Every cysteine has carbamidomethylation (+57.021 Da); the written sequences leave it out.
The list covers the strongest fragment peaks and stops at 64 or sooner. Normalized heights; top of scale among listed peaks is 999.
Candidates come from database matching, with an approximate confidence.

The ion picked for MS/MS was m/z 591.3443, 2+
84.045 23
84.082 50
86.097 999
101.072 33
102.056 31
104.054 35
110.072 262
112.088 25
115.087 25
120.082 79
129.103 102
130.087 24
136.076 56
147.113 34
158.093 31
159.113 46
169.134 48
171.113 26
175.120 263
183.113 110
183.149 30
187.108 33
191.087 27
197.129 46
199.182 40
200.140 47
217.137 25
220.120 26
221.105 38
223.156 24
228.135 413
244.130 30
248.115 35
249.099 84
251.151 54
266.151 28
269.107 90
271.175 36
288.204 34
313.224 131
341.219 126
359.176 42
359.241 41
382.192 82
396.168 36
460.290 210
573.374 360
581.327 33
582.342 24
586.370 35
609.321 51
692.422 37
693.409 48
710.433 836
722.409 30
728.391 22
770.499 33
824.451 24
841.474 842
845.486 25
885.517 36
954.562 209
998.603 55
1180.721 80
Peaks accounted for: y1 (175.120) | y2 (288.204) | y3 (359.241) | y4 (460.290) | y5 (573.374) | y6 (710.433) | y7 (841.474) | y8 (954.562) | b3 (228.135) | b4 (341.219) | b6 (609.321) | b7 (722.409) | y1-NH3 (158.093) | y2-NH3 (271.175) | y6-H2O (692.422) | y6-NH3 (693.409) | y7-NH3 (824.451) | a3 (200.140) | a4 (313.224) | a6 (581.327) | prec-H2O^2+ (582.342) | internal-GL (171.113) | internal-HL-CO (223.156) | internal-HL (251.151) | internal-MH (269.107) | internal-IMH (382.192) | L/I immonium (86.097) | M immonium (104.054) | H immonium (110.072) | R-NH3 immonium (112.088)
Peptide call: GGLIMHLTALR
Conf.: confident, 99%
Chemical formula: C52H92N16O13S | Calculated monoisotopic mass: 1180.6750 Da | Mass error: -0.8 ppm | Bonds covered: 8 of 10 | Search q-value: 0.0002 | Protein match: Succinyl-diaminopimelate desuccinylase (dapE5, A0ABY3ZD73) | Protein positions: 126-136 | Species: Streptomyces rimosus | Neutral mass: 1180.674 Da | Residues the ladder does not order: G1-L3

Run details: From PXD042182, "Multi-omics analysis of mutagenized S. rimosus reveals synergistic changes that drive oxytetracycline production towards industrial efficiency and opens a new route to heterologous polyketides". Sampled organism(s): Streptomyces rimosus subsp. rimosus. Sample conditions: material: cells. The proteins had been digested by trypsin. Note that the instrument was Q Exactive HF. Fragments with a clear isotope pattern were recalculated as singly charged ions.